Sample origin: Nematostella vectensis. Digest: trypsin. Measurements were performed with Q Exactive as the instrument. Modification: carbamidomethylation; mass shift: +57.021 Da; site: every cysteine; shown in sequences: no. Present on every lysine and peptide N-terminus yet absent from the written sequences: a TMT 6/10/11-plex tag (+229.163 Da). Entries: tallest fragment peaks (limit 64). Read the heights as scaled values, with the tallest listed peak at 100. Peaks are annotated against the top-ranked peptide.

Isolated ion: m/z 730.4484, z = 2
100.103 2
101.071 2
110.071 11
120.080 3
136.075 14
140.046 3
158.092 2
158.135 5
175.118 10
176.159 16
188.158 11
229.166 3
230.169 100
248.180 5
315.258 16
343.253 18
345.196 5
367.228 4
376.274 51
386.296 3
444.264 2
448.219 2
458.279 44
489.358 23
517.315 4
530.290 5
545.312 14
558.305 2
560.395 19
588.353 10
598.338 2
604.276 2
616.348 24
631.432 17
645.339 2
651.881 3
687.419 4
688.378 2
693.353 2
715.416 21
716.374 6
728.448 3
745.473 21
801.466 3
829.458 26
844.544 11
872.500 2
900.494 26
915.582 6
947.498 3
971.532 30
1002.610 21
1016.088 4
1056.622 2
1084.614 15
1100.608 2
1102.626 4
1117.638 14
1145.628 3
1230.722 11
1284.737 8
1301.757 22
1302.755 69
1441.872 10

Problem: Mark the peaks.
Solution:
intact tag: 230.169
b1: 345.196
y1: 376.274
b2: 444.264
y2: 489.358
b3: 558.305
y3: 560.395
y4: 631.432
b4: 645.339
a5: 688.378
b5: 716.374
a6: 801.466
b6: 829.458
a7: 872.500
b7: 900.494
b8: 971.532
a9: 1056.622
b9: 1084.614

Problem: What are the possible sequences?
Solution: DVNSAIAAIK
Certainty: 99%
Alternative assignments: none

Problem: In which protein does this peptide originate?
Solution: Tubulin alpha chain (NEMVEDRAFT_v1g200525, A7RQB6), residues 327 to 336.

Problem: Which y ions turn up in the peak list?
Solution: y1, y2, y3 and y4.

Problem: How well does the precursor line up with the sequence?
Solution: Using the theoretical m/z of 730.4479, one obtains an error of +0.7 ppm.

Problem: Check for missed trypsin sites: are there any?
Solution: No missed sites.